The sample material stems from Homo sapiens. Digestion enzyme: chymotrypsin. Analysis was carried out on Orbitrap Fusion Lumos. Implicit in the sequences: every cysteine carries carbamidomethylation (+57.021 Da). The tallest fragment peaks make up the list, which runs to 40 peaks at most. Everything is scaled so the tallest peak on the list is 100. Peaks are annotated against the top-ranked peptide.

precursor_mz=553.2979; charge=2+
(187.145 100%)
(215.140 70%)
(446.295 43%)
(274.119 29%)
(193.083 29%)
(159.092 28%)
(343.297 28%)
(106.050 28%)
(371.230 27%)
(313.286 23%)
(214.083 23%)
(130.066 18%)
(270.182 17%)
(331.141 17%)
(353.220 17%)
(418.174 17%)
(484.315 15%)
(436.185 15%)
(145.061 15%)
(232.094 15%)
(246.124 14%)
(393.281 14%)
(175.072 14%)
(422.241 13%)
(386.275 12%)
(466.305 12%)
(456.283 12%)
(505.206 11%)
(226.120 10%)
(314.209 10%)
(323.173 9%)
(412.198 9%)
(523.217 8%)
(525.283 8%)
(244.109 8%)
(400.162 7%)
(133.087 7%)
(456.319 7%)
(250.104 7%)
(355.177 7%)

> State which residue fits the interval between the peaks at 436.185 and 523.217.
The two peaks differ by 87.032; this matches serine (S), residue mass 87.032.

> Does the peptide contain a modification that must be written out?
None.

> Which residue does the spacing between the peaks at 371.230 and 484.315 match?
Peak-to-peak difference 113.085; matches leucine or isoleucine (L/I), residue mass 113.084.

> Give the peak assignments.
187.145 a(2) | 215.140 b(2) | 274.119 internal-SW | 193.083 y(2) | 159.092 imm. W | 106.050 y(1) | 371.230 b(4) | 270.182 internal-LVG | 331.141 internal-SWG | 353.220 b(4)-18 | 418.174 y(4)-18 | 484.315 b(5) | 436.185 y(4) | 145.061 internal-GS | 232.094 y(3)-18 | 246.124 internal-SW-28 | 175.072 y(2)-18 | 466.305 b(5)-18 | 505.206 y(5)-18 | 314.209 b(3) | 523.217 y(5) | 244.109 internal-WG | 456.319 a(5) | 250.104 y(3)

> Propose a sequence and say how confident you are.
TLVGIVSWGSS
Assignment confidence: 99%

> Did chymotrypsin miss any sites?
2, namely after L2 and W8.

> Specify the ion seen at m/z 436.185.
Peak at m/z 436.185, assigned y(4): the last 4 residues (WGSS), charge 1+.